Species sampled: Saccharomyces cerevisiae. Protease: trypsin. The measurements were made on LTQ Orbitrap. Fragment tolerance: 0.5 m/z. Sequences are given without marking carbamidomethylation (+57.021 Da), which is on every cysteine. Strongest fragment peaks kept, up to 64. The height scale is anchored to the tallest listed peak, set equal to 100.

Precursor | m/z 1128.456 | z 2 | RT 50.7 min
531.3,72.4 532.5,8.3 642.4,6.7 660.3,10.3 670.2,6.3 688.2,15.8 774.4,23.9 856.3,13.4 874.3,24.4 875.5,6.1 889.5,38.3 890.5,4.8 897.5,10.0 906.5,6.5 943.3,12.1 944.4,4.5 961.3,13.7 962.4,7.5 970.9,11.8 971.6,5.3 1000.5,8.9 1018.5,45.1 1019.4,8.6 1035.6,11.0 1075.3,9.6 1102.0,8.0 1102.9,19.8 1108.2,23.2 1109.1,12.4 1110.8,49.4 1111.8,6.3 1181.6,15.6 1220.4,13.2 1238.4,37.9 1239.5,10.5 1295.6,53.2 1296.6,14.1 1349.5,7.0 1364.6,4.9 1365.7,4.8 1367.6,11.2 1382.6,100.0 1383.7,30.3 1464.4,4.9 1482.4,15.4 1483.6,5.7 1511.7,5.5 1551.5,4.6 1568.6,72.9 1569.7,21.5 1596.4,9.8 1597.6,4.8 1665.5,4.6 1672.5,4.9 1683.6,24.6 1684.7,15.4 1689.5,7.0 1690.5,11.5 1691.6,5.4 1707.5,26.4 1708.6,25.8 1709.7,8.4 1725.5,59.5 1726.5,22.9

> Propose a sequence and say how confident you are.
1. GEEEQDGESGGYEDNEPSISK	0.99

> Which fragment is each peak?
| m/z | ion |
|---|---|
| 531.3 | y5+ |
| 660.3 | y6+ |
| 774.4 | y7+ |
| 889.5 | y8+ |
| 1018.5 | y9+ |
| 1181.6 | y10+ |
| 1295.6 | y12+ |
| 1382.6 | y13+ |
| 1511.7 | y14+ |
| 1568.6 | y15+ |
| 1683.6 | y16+ |
| 906.5 | y17++ |
| 970.9 | y18++ |
| 1035.6 | y19++ |
| 688.2 | b6+ |
| 874.3 | b8+ |
| 961.3 | b9+ |
| 1075.3 | b11+ |
| 1367.6 | b13+ |
| 1482.4 | b14+ |
| 1596.4 | b15+ |
| 1725.5 | b16+ |
| 642.4 | y6-H2O+ |
| 1364.6 | y13-H2O+ |
| 1551.5 | y15-NH3+ |
| 1665.5 | y16-H2O+ |
| 897.5 | y17-H2O++ |
| 670.2 | b6-H2O+ |
| 856.3 | b8-H2O+ |
| 943.3 | b9-H2O+ |
| 1220.4 | b12-H2O+ |
| 1349.5 | b13-H2O+ |
| 1464.4 | b14-H2O+ |
| 1707.5 | b16-H2O+ |
| 1000.5 | y9-H2O+ or b10-H2O+ |
| 1238.4 | y11+ or b12+ |
| 532.5 | y5+ iso1 |
| 875.5 | b8+ iso1 |
| 890.5 | y8+ iso1 |
| 962.4 | b9+ iso1 |
| 1019.4 | y9+ iso1 |
| 1296.6 | y12+ iso1 |
| 1365.7 | y13-H2O+ iso1 |
| 1383.7 | y13+ iso1 |
| 1483.6 | b14+ iso1 |
| 1569.7 | y15+ iso1 |
| 1684.7 | y16+ iso1 |
| 1726.5 | b16+ iso1 |

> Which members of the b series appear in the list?
b6, b8, b9, b11, b13, b14, b15 and b16.

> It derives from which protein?
Ino eighty subunit 2 (IES2, P40154), residues 159 to 179.

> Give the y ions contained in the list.
y5, y6, y7, y8, y9, y10, y12, y13, y14, y15, y16, y17, y18 and y19.

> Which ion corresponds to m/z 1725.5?
The ion b16+ accounts for m/z 1725.5: the first 16 residues (GEEEQDGESGGYEDNE), charge 1+.